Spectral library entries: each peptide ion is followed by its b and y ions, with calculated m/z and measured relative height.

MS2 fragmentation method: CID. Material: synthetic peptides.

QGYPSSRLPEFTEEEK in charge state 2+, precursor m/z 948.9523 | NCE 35
peak(1750.792, 111) b15
peak(1621.749, 370) b14
peak(1548.754, 481) y13
peak(1492.707, 259) b13
peak(1451.701, 74) y12
peak(1364.669, 111) y11
peak(1363.664, 148) b12
peak(1277.637, 37) y10
peak(1262.616, 259) b11
peak(1121.536, 185) y9
peak(1115.548, 407) b10
peak(1008.452, 592) y8
peak(911.399, 111) y7
peak(889.453, 370) b8
peak(884.923, 370) y15++
peak(875.900, 481) b15++
peak(856.412, 407) y14++
peak(811.378, 111) b14++
peak(782.357, 481) y6
peak(776.369, 148) b7
peak(774.881, 999) y13++
peak(746.857, 37) b13++
peak(682.336, 37) b12++
peak(635.288, 222) y5
peak(534.241, 111) y4
peak(405.198, 111) y3
peak(349.151, 111) b3
peak(276.155, 74) y2

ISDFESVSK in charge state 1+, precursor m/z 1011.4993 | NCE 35
peak(898.415, 140) y8
peak(865.394, 140) b8
peak(811.383, 320) y7
peak(778.362, 270) b7
peak(696.356, 999) y6
peak(679.293, 140) b6
peak(592.261, 110) b5
peak(549.288, 160) y5
peak(463.219, 90) b4
peak(420.245, 390) y4
peak(333.213, 50) y3
peak(316.150, 30) b3

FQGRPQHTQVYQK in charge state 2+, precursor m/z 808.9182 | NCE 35
peak(1470.724, 10) b12
peak(1342.665, 270) b11
peak(1341.702, 20) y11
peak(1179.602, 360) b10
peak(1128.580, 150) y9
peak(1080.533, 190) b9
peak(952.475, 90) b8
peak(903.468, 40) y7
peak(851.427, 160) b7
peak(766.409, 120) y6
peak(735.865, 999) b12++
peak(714.368, 120) b6
peak(671.836, 539) b11++
peak(665.362, 60) y5
peak(590.305, 420) b10++
peak(586.310, 10) b5
peak(540.770, 180) b9++
peak(537.303, 100) y4
peak(489.257, 160) b4
peak(476.741, 20) b8++
peak(438.235, 180) y3
peak(276.134, 30) b2
peak(275.171, 40) y2